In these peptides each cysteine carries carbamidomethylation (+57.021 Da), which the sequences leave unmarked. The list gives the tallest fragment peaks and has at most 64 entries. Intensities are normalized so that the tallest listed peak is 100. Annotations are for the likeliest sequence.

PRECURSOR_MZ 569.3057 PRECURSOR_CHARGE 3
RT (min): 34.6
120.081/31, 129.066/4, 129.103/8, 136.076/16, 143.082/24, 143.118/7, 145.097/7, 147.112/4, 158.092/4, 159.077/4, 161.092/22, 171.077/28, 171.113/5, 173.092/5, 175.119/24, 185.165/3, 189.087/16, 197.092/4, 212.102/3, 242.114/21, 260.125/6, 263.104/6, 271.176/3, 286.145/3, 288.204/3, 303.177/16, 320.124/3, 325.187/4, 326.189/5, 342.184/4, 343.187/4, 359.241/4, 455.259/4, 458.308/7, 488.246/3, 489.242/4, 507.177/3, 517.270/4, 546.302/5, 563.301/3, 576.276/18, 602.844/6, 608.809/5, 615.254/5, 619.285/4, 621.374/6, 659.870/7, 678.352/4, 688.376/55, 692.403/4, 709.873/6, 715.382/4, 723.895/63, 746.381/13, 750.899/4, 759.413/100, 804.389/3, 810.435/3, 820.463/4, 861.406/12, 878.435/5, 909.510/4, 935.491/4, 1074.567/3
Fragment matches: 175.119 y1; 288.204 y2; 359.241 y3; 458.308 y4; 621.374 y5; 692.403 y6; 820.463 y7; 935.491 y8; 546.302 y9²⁺; 602.844 y10²⁺; 659.870 y11²⁺; 688.376 y12²⁺; 723.895 y13²⁺; 759.413 y14²⁺; 189.087 b2; 260.125 b3; 158.092 y1-NH3; 271.176 y2-NH3; 1074.567 y9-NH3; 715.382 y13-NH3²⁺; 750.899 y14-NH3²⁺; 171.077 b2-H2O; 242.114 b3-H2O; 161.092 a2; 563.301 parent-H2O³⁺; 129.066 internal AG; 143.082 internal AA; 143.118 internal VA-CO; 145.097 internal TA-CO; 171.113 internal VA; 173.092 internal TA; 136.076 imm Y
Top hit: STAAGNLRDQAYVALR - 99%
PTMs: none; Theoretical neutral mass: 1704.8907 Da; Error: +2.7 ppm; Share of listed intensity explained: 70%; Cleavages seen: 14 of 15; Protein: HTH gntR-type domain-containing protein (FRAAL6405, Q0RC02); Observed mass: 1704.895 Da; Stretches of unproven order: S1-T2

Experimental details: Sample source (organism): Frankia alni ACN14a. The sample: strain: ACN14a. Enzyme used for proteolysis: trypsin. Spectrometer: Q Exactive.